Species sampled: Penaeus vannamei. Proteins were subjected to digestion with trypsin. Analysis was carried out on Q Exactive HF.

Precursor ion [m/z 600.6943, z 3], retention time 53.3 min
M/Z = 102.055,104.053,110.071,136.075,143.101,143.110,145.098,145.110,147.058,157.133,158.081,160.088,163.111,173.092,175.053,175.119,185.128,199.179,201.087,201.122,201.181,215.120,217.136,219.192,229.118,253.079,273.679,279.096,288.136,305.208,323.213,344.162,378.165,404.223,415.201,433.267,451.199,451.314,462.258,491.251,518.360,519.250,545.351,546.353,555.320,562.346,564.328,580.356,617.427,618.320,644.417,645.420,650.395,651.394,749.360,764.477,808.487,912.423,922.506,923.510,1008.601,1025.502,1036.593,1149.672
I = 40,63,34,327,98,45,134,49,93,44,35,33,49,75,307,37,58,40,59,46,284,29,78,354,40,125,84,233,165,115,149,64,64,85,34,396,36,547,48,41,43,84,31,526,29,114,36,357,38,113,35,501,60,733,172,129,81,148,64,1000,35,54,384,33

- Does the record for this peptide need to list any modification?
  Yes. Present: an iTRAQ 8-plex tag on the N-terminus and an iTRAQ 8-plex tag on K10.

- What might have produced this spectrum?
  [iTRAQ8plex]-QLVYDLIAEK[iTRAQ8plex]
Assignment confidence: 99%
Not ruled out: none in contention

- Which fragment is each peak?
  102.055	immonium E
136.075	immonium Y
157.133	internal IA-CO
173.092	internal AE-CO
185.128	internal IA
201.087	internal AE
201.122	internal DL-CO
229.118	internal DL
279.096	internal YD
305.208	cleaved tag
378.165	internal VYD
433.267	b1
451.314	y1
491.251	internal LVYD
518.360	a2
546.353	b2
562.346	y2-H2O
580.356	y2
617.427	a3
645.420	b3
651.394	y3
764.477	y4
808.487	b4
923.510	b5
1008.601	a6
1036.593	b6
1149.672	b7

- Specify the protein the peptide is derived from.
  K Homology domain-containing protein (C7M84_014739, A0A3R7LZ45), residues 100 to 109.